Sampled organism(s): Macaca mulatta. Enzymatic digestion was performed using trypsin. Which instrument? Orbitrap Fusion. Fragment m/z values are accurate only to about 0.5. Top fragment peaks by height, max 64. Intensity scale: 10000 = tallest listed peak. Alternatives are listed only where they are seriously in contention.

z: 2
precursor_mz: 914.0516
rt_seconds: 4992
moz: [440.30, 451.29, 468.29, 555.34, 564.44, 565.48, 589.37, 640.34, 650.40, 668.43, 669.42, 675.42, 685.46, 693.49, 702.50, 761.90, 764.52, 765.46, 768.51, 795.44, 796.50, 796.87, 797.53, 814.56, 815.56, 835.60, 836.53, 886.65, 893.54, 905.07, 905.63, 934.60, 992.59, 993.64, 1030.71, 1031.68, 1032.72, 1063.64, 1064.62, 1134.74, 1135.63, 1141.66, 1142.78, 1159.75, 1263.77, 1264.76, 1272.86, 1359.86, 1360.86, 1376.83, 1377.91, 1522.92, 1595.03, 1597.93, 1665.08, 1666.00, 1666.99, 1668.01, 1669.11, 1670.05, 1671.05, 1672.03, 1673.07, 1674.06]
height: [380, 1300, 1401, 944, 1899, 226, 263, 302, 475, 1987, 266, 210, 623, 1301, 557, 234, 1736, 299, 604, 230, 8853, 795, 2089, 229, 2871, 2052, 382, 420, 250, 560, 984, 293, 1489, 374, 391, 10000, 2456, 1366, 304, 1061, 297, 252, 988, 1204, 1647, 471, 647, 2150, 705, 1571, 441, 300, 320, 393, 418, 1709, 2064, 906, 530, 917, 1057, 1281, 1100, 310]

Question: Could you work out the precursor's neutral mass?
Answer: First m/z − 1.00728, then × 2: 1826.089 Da.

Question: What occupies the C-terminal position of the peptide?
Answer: K, lysine.

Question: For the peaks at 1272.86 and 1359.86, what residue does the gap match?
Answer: Delta = 87.00; match: serine (S) (residue mass 87.03).

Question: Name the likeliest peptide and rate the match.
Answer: (+304.21)-YSLQPVAAELK(+304.21) (near certain)

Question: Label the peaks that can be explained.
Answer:
  1031.68 y_7
  796.50 b_4
  1032.72 y_7+i
  1359.86 y_10
  835.60 y_5
  668.43 b_3
  564.44 y_2
  764.52 y_4
  1263.77 b_9
  1376.83 b_10
  992.59 b_6
  468.29 b_1
  1063.64 b_7
  693.49 y_3
  451.29 y_1
  1159.75 y_8
  1134.74 b_8
  1142.78 y_8-NH3
  555.34 b_2
  1360.86 y_10+i
  1272.86 y_9
  768.51 a_4
  905.07 prec-H2O²⁺
  650.40 b_3-H2O
  1264.76 b_9+i
  1377.91 b_10+i
  836.53 y_5+i
  440.30 a_1
  993.64 b_6+i
  1064.62 b_7+i
  640.34 a_3
  765.46 y_4+i
  1135.63 b_8+i
  934.60 y_6
  669.42 b_3+i
  1141.66 y_8-H2O
  893.54 b_5
  565.48 y_2+i
  675.42 y_3-H2O